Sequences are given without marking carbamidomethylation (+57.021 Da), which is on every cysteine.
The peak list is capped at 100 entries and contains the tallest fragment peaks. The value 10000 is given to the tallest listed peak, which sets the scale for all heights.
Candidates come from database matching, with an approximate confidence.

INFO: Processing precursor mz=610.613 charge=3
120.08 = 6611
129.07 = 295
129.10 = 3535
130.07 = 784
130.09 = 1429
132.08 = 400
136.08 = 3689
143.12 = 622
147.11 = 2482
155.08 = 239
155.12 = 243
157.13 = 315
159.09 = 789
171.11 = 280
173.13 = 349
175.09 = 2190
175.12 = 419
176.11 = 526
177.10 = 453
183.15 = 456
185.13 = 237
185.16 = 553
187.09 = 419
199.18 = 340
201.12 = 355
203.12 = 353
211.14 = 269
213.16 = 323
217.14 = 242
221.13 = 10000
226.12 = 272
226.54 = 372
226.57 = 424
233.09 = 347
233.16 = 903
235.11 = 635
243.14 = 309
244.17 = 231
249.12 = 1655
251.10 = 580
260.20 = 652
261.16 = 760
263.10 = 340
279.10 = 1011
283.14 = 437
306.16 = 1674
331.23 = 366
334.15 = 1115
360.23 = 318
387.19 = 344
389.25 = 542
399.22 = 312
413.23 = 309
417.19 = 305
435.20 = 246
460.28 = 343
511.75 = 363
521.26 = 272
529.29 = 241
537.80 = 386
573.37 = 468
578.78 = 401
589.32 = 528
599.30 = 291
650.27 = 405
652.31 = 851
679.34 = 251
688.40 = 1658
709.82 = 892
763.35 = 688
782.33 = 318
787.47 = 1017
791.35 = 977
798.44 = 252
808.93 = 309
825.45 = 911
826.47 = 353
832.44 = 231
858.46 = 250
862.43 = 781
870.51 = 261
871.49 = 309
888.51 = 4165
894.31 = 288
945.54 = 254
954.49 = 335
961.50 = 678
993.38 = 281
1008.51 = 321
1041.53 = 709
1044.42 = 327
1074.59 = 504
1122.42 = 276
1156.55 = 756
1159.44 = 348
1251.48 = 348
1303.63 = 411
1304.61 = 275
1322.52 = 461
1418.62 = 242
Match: TFYDFDSEHVEEALK (0.99)
Mods: none | Theoretical neutral mass: 1828.8156 Da | Intensity explained: 54% | Cleavages seen: 13 of 14 | Measured neutral mass: 1828.817 Da | Specificity: one end was not made by the enzyme
Annotation:
| m/z | ion |
|---|---|
| 147.11 | y1 |
| 260.20 | y2 |
| 331.23 | y3 |
| 460.28 | y4 |
| 589.32 | y5 |
| 688.40 | y6 |
| 825.45 | y7 |
| 413.23 | y7^2 |
| 954.49 | y8 |
| 1041.53 | y9 |
| 521.26 | y9^2 |
| 1156.55 | y10 |
| 578.78 | y10^2 |
| 1303.63 | y11 |
| 652.31 | y11^2 |
| 1418.62 | y12 |
| 709.82 | y12^2 |
| 791.35 | y13^2 |
| 249.12 | b2 |
| 129.10 | y1-H2O |
| 130.09 | y1-NH3 |
| 221.13 | a2 |
| 235.11 | int DF-CO |
| 251.10 | int YD-CO |
| 263.10 | int DF |
| 279.10 | int YD |
| 120.08 | immonium F |
| 136.08 | immonium Y |

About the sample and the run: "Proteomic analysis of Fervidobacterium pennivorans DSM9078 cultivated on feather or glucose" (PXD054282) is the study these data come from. The analysed material came from Fervidobacterium pennivorans DSM 9078. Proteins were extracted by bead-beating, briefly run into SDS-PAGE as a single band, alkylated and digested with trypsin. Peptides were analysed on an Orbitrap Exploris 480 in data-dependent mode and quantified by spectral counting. Sample details: strain: DSM 9078; genome: CP003260. Protein cleavage by trypsin. The instrument used was Orbitrap Exploris 480.